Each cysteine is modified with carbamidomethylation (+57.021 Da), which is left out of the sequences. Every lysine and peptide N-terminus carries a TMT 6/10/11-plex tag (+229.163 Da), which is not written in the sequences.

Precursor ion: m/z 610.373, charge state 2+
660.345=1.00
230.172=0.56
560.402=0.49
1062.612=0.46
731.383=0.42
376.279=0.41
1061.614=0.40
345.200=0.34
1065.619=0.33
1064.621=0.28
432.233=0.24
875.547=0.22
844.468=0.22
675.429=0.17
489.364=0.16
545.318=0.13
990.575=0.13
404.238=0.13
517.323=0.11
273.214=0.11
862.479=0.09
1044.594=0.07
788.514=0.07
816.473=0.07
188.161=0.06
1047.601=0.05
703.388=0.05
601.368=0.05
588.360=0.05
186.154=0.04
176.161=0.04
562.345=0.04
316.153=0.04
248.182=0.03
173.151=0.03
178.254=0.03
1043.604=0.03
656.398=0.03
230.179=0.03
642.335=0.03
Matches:
  DSLDALK [0.50]
  DSIDAIK [0.50]
Observed mass: 1218.731 Da
Peak labels, taking the likeliest candidate: [(660.345, "b(4)"), (230.172, "whole tag"), (560.402, "y(3)"), (731.383, "b(5)"), (376.279, "y(1)"), (345.200, "b(1)"), (432.233, "b(2)"), (875.547, "y(6)"), (844.468, "b(6)"), (675.429, "y(4)"), (489.364, "y(2)"), (545.318, "b(3)"), (404.238, "a(2)"), (517.323, "a(3)"), (788.514, "y(5)"), (816.473, "a(6)"), (703.388, "a(5)"), (601.368, "parent-H2O++"), (316.153, "SLD internal"), (642.335, "b(4)-H2O")]

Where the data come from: Species: Desulfitobacterium hafniense DCB-2. The sample: strain: DCB-2; material: cells; extract: OFF-Gel peptide fraction; fraction: 01. Enzyme: trypsin. Setup: Orbitrap Fusion Lumos, HCD.